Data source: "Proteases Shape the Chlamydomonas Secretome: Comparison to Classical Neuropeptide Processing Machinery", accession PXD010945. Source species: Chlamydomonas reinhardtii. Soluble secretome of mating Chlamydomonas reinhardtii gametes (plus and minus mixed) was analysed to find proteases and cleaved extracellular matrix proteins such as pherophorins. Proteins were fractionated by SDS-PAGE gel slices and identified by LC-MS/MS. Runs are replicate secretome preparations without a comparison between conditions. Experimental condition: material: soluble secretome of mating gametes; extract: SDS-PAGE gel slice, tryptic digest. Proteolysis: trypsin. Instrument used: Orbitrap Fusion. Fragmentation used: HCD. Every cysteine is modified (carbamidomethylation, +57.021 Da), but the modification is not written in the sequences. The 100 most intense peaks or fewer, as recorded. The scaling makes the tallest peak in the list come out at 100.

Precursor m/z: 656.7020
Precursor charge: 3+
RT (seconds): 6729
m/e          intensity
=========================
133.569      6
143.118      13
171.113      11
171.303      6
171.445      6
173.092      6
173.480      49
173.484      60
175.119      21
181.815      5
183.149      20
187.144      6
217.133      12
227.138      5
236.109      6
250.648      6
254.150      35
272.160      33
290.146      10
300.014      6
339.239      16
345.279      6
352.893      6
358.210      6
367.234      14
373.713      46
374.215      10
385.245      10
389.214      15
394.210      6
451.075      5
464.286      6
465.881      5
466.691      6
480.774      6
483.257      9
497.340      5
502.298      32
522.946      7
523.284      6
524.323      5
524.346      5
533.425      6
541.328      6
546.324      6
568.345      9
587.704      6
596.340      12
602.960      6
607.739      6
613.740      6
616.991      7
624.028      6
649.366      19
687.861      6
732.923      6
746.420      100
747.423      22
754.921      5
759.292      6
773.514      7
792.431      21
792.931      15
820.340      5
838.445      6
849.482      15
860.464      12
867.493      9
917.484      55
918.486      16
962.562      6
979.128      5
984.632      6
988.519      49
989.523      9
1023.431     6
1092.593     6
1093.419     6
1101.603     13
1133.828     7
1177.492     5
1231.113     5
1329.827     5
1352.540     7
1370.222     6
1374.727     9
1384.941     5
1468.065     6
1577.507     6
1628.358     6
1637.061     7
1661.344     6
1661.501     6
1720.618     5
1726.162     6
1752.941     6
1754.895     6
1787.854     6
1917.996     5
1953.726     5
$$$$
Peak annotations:
ion	m/z
y1 +R	175.119
y2 +D	290.146
y3 +V	389.214
y4 +L	502.298
y5 +F	649.366
y6 +P	746.420
y6++	373.713
y7 +N	860.464
y8 +G	917.484
y9 +A	988.519
y10 +L	1101.603
y16++	792.431
b2 +VA	171.113
b3 +T	272.160
b4 +L	385.245
b10	867.493
b3-H2O	254.150
b4-H2O	367.234
b5-H2O	464.286
b10-H2O	849.482
b11-H2O	962.562
a2	143.118
internal-AT	173.092
internal-PFL	358.210
internal-PLGSGA	483.257
y6++ iso1	374.215
y6 iso1	747.423
y16++ iso1	792.931
y8 iso1	918.486
y9 iso1	989.523
ID: VATLPLGSGALAGNPFLVDR
Chance of being right: 0.99
Could also be: n/a
Chemical formula: C89H146N24O26 | Precursor error: +0.1 ppm | Intensity explained: 54% | Residues whose order the peaks leave open: V1-A2, P5-A10